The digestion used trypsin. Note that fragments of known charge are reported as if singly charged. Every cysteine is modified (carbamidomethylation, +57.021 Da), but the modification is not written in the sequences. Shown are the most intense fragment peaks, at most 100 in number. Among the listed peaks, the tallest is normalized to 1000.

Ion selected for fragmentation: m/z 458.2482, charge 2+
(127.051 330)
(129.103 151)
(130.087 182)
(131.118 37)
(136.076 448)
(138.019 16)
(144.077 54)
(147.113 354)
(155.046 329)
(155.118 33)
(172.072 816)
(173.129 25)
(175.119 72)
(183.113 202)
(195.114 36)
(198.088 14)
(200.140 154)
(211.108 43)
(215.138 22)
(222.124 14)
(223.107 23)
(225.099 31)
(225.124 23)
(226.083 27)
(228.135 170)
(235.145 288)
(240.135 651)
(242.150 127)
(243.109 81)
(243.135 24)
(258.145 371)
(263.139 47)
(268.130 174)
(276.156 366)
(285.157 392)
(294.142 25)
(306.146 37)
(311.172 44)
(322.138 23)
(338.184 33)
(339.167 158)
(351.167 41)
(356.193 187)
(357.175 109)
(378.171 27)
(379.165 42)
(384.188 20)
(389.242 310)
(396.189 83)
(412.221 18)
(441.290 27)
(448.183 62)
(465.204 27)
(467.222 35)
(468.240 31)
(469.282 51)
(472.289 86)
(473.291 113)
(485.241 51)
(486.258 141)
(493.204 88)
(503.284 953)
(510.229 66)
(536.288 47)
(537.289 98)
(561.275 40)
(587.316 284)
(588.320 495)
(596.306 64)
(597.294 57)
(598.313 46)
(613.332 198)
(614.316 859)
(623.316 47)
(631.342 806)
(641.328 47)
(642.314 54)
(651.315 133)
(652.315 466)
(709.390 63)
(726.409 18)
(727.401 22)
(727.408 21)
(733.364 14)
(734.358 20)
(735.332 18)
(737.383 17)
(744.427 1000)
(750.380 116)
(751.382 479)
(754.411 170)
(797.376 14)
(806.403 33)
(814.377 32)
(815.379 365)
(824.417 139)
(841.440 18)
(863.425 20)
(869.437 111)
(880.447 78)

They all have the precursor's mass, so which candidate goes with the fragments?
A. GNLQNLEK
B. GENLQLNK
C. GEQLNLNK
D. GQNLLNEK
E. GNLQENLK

Best fit: A

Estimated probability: 99%
Matched peaks: y6 at 744.427, y4 at 503.284, y5-NH3 at 614.316, b2 at 172.072, y5 at 631.342, b7-H2O at 751.382, b3 at 285.157, y2-H2O at 258.145, y2 at 276.156, y1 at 147.113, b2-NH3 at 155.046, y3 at 389.242, y5-H2O at 613.332, NLQ internal at 356.193, y1-NH3 at 130.087, b3-NH3 at 268.130, NL internal at 228.135, NLE-H2O internal at 339.167, NL-CO internal at 200.140, y1-H2O at 129.103, y4-NH3 at 486.258, LQ internal at 242.150, NLE internal at 357.175, b4-NH3 at 396.189, QN internal at 243.109, b5-NH3 at 510.229, a2 at 144.077, LQNL internal at 469.282, b6-NH3 at 623.316, LE internal at 243.135, LE-H2O internal at 225.124, y6-NH3 at 727.401, LE-CO internal at 215.138, y6-H2O at 726.409, y7-NH3 at 841.440